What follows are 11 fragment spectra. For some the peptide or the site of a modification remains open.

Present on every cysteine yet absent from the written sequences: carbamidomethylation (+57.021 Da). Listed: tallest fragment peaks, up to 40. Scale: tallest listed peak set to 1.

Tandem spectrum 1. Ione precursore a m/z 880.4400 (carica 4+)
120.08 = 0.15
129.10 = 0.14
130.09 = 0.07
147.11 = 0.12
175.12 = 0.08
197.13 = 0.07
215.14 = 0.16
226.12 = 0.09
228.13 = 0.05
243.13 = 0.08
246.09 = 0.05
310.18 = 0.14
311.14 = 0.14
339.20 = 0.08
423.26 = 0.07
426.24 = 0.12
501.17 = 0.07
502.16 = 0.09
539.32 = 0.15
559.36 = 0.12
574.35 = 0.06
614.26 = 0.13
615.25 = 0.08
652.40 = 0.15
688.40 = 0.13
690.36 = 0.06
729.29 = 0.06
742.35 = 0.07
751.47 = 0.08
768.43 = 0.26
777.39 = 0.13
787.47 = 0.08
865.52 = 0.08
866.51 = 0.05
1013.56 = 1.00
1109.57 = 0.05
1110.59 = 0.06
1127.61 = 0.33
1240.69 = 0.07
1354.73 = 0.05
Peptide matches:
* [Acetyl]-MASFPECTAAAIKAIRESGMNLNPEVEGTLIR (0.90)
Theoretical neutral mass: 3517.7367 Da; Observed mass: 3517.731 Da; Residues the ladder does not order: M1-M20, P24-E25, G28-I31
Matched peaks:
imm(F)	120.08
y1	175.12
internal-TL-H2O	197.13
internal-TL	215.14
internal-NL	228.13
internal-MN	246.09
y5	559.36
y6	688.40
y7	787.47
y9	1013.56
y10	1127.61
y11	1240.69
y12	1354.73

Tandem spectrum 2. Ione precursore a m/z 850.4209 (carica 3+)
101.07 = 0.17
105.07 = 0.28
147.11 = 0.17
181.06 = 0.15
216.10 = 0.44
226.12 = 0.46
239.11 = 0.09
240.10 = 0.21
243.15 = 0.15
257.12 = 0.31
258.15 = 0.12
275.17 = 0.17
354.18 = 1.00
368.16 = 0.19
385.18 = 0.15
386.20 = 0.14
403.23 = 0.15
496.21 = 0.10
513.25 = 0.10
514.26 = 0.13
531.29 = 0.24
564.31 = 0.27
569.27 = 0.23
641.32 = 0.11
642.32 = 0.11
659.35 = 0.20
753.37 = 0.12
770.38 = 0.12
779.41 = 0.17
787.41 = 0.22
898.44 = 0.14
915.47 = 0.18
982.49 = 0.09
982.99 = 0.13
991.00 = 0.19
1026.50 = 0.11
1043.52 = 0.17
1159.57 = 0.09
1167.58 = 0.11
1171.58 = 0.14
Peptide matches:
* TLPGLQQQQQQQQQQQQQQQQ (0.45)
Observed mass: 2548.241 Da
Matched peaks:
imm(Q)	101.07
y2-H2O	257.12

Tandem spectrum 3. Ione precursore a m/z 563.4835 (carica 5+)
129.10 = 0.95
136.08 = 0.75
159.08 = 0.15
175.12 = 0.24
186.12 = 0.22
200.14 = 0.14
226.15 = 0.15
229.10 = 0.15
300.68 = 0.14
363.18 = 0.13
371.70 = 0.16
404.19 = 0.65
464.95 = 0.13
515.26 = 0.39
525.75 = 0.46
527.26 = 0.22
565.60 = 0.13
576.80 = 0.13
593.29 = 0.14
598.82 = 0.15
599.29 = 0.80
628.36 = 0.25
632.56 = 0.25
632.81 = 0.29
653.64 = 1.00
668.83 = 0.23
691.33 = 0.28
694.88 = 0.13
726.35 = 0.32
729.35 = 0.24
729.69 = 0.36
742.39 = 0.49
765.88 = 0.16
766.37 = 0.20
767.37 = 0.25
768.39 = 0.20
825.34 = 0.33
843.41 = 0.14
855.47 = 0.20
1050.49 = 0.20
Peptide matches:
* TGKPMINLYTDKDTGKPKGEATVSFD (0.90)
Theoretical neutral mass: 2812.3953 Da; Observed mass: 2812.381 Da; Residues the ladder does not order: T1-G2, K3-M5, T14-K16, P17-K18, G19-D26
Matched peaks:
imm(Y)	136.08
b2	159.08
internal-GK	186.12
internal-KP	226.15
internal-PM	229.10
b7-NH3^2	363.18
b7^2	371.70
b5	515.26
y10^2	525.75
y15^3	527.26
y16^3	565.60
y17^3	599.29
b6	628.36
y18^3	653.64
y13^2	668.83
y19^3	691.33
y14^2	726.35
y20^3	729.35
y20^3 isotope	729.69
b7	742.39
y8	825.34
b8	855.47
y10	1050.49

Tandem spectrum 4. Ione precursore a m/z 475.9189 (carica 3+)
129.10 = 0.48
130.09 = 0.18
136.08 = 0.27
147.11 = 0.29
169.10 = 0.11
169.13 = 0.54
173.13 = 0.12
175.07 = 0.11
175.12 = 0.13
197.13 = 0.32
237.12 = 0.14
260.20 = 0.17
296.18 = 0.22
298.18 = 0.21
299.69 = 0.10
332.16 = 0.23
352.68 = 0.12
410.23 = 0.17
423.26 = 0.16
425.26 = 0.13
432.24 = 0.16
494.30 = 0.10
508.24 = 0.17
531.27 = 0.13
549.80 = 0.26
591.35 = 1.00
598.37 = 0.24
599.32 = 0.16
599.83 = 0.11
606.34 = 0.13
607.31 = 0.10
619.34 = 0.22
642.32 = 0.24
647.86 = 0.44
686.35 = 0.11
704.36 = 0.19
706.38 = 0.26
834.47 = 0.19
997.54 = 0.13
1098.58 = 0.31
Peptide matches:
* MPVTYKDPAYLK (0.99)
Theoretical neutral mass: 1424.7374 Da; Observed mass: 1424.735 Da; Residues the ladder does not order: none
Matched peaks:
y1-H2O	129.10
y1-NH3	130.09
imm(Y)	136.08
y1	147.11
internal-PA	169.10
internal-PV-CO	169.13
internal-PV	197.13
y2	260.20
y5^2	296.18
internal-PVT	298.18
internal-PAY	332.16
y3	423.26
y11^3	432.24
y4	494.30
internal-TYKD	508.24
y9^2	549.80
y5	591.35
y10^2	599.32
y11^2	647.86
internal-PVTYKD	704.36
y6	706.38
y7	834.47
y8	997.54
y9	1098.58

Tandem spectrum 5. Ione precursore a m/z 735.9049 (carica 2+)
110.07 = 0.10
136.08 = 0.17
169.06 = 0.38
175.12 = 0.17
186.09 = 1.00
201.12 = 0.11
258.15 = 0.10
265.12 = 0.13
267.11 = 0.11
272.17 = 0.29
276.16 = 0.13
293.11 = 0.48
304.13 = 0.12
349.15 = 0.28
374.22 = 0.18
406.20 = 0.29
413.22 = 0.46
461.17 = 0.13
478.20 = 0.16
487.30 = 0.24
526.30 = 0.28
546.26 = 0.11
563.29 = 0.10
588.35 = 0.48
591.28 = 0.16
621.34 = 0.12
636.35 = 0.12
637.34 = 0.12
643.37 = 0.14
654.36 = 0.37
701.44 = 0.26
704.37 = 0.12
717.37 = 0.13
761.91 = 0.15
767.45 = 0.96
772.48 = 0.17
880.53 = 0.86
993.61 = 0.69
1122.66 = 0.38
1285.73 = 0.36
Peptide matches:
* GQYELIIQLHEK (0.99)
Theoretical neutral mass: 1469.7878 Da; Observed mass: 1469.795 Da; Residues the ladder does not order: G1-Q2, E11-K12
Matched peaks:
imm(H)	110.07
imm(Y)	136.08
b2-NH3	169.06
b2	186.09
y2-H2O	258.15
internal-YE-CO	265.12
internal-HE	267.11
y2	276.16
internal-YE	293.11
b3	349.15
internal-YEL	406.20
y3	413.22
b4-NH3	461.17
b4	478.20
y4	526.30
a5	563.29
b5	591.28
y5-H2O	636.35
y5-NH3	637.34
y10^2	643.37
y5	654.36
b6	704.37
y6	767.45
y7	880.53
y8	993.61
y9	1122.66
y10	1285.73

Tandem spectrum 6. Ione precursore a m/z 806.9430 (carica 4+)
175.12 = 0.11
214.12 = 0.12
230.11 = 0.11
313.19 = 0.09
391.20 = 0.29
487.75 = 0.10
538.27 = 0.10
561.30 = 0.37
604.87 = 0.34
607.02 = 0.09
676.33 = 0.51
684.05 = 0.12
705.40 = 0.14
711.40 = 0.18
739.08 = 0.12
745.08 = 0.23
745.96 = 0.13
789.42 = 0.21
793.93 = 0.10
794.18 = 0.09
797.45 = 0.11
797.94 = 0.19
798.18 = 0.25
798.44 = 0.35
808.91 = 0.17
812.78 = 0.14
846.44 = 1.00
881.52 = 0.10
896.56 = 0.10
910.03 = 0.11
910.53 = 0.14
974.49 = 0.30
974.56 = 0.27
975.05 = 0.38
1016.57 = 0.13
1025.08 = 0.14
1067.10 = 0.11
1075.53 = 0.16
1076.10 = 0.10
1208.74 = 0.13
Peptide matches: no reliable match
Observed mass: 3223.743 Da

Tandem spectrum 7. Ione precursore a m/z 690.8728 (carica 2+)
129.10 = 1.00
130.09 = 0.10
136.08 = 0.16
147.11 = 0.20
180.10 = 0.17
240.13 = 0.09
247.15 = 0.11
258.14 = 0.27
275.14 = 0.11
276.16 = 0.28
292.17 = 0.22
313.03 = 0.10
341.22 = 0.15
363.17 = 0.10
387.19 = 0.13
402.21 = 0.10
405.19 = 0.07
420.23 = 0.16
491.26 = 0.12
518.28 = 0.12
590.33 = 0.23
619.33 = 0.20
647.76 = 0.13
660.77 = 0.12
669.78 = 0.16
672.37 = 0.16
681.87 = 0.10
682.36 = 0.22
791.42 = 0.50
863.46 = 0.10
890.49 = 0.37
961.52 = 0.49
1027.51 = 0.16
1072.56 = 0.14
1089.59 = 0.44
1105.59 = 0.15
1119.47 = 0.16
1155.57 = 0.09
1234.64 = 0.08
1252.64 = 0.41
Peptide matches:
* KYQAVTATLEEK (0.99)
Theoretical neutral mass: 1379.7296 Da; Observed mass: 1379.731 Da; Residues the ladder does not order: T6-A7
Matched peaks:
y1-H2O	129.10
y1-NH3	130.09
imm(Y)	136.08
y1	147.11
y2-H2O	258.14
b2-NH3	275.14
y2	276.16
b2	292.17
internal-YQA	363.17
y3-H2O	387.19
b3-H2O	402.21
y3	405.19
b3	420.23
b4	491.26
y4	518.28
b5	590.33
y5	619.33
prec-H2O^2	681.87
prec-NH3^2	682.36
y7	791.42
b8	863.46
y8	890.49
y9	961.52
y10-NH3	1072.56
y10	1089.59
b10	1105.59
b11	1234.64
y11	1252.64

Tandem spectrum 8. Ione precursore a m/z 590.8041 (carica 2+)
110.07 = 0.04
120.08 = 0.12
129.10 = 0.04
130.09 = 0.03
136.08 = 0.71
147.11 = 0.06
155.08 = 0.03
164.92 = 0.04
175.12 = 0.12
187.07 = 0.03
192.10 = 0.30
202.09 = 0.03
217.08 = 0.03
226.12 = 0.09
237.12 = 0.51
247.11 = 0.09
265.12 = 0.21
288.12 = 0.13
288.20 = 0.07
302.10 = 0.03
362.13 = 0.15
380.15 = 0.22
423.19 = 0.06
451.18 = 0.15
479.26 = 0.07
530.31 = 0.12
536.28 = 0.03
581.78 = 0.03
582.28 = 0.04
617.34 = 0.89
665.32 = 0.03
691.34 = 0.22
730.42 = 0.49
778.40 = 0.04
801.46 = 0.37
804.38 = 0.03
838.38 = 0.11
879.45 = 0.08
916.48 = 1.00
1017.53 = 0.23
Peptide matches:
* YTDALSNQLR (0.99)
Theoretical neutral mass: 1179.5884 Da; Observed mass: 1179.594 Da; Residues the ladder does not order: N7-Q8
Matched peaks:
imm(Y)	136.08
y1	175.12
internal-DA	187.07
internal-TD	217.08
a2	237.12
b2-H2O	247.11
b2	265.12
internal-TDA	288.12
y2	288.20
b3-H2O	362.13
b3	380.15
a4	423.19
b4	451.18
y4	530.31
y5	617.34
y6	730.42
y7	801.46
y8	916.48
y9	1017.53

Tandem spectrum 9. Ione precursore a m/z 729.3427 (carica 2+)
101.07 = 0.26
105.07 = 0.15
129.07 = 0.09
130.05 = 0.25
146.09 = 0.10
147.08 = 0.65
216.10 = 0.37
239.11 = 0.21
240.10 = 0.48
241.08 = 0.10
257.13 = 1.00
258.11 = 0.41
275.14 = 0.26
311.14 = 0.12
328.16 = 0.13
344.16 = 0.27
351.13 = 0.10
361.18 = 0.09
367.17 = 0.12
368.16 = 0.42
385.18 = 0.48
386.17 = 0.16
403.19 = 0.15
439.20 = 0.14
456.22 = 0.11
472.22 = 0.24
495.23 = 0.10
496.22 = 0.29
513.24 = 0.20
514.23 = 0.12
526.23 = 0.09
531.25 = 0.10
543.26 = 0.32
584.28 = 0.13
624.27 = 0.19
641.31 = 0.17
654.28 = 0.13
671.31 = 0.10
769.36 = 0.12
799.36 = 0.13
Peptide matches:
* QASQQQQQQQQQ (0.70)
* QSAQQQQQQQQQ (0.10)
Different peptides fit this precursor.
Observed mass: 1456.671 Da
Matched peaks, assuming the first:
a1	101.07
y1-H2O	129.07
y1-NH3	130.05
y1	147.08
y2-H2O	257.13
y2-NH3	258.11
y2	275.14
internal-SQQ	344.16
y3-H2O	385.18
y3-NH3	386.17
y3	403.19
internal-SQQQ	472.22
y4-H2O	513.24
y4-NH3	514.23
b5-NH3	526.23
y4	531.25
b5	543.26
b6-NH3	654.28
b6	671.31
b7	799.36

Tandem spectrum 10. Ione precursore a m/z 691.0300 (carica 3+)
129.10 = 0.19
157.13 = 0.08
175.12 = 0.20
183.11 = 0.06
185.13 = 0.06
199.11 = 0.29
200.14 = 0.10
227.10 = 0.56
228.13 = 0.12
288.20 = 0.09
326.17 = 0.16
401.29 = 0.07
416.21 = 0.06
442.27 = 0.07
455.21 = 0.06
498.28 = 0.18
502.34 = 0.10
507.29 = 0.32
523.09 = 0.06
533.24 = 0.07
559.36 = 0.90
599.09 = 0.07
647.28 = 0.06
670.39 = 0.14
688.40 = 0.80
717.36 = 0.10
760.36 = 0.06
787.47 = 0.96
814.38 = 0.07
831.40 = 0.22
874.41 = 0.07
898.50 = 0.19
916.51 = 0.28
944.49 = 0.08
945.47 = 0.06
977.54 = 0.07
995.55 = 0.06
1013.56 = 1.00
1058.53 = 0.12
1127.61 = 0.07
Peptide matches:
* [Carbamyl]-IRESGMNLNPEVEGTLIR (0.90)
Theoretical neutral mass: 2070.0528 Da; Observed mass: 2070.068 Da; Residues the ladder does not order: I1-L8
Matched peaks:
a1	129.10
y1	175.12
internal-PE-CO	199.11
internal-NL-CO	200.14
internal-PE	227.10
internal-NL	228.13
y2	288.20
internal-PEV	326.17
y3	401.29
internal-PEVE	455.21
y9-H2O^2	498.28
y4	502.34
y9^2	507.29
y5	559.36
y6-H2O	670.39
y6	688.40
y7	787.47
y8-H2O	898.50
y8	916.51
y9-H2O	995.55
y9	1013.56
y10	1127.61

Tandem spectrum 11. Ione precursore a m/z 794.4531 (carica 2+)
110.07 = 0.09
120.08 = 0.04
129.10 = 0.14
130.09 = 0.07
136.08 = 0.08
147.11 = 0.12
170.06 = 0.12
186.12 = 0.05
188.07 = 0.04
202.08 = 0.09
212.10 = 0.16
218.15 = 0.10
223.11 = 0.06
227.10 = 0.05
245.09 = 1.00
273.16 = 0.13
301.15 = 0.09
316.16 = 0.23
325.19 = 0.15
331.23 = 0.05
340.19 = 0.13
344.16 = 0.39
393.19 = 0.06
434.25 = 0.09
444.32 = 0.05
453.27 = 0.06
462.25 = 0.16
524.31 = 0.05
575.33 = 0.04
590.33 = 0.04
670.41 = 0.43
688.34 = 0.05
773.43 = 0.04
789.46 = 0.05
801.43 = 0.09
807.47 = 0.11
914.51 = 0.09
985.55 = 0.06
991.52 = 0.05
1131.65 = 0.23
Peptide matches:
* [Carbamyl]-SGGVLPNIHPELLAK (0.99)
Theoretical neutral mass: 1586.8780 Da; Observed mass: 1586.892 Da; Residues the ladder does not order: S1-G2, P6-I8, P10-E11
Matched peaks:
imm(H)	110.07
y1-H2O	129.10
y1-NH3	130.09
y1	147.11
b2-H2O	170.06
b2	188.07
internal-PN	212.10
y2	218.15
internal-PE	227.10
b3	245.09
a4	316.16
internal-LPN	325.19
y3	331.23
internal-PEL	340.19
b4	344.16
y4	444.32
internal-PELL	453.27
internal-PNIH	462.25
internal-PELLA	524.31
y6	670.41
internal-PNIHPE	688.34
y7-H2O	789.46
y7	807.47
y10	1131.65

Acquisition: This sample is of Homo sapiens origin. Fragmentation was carried out by HCD.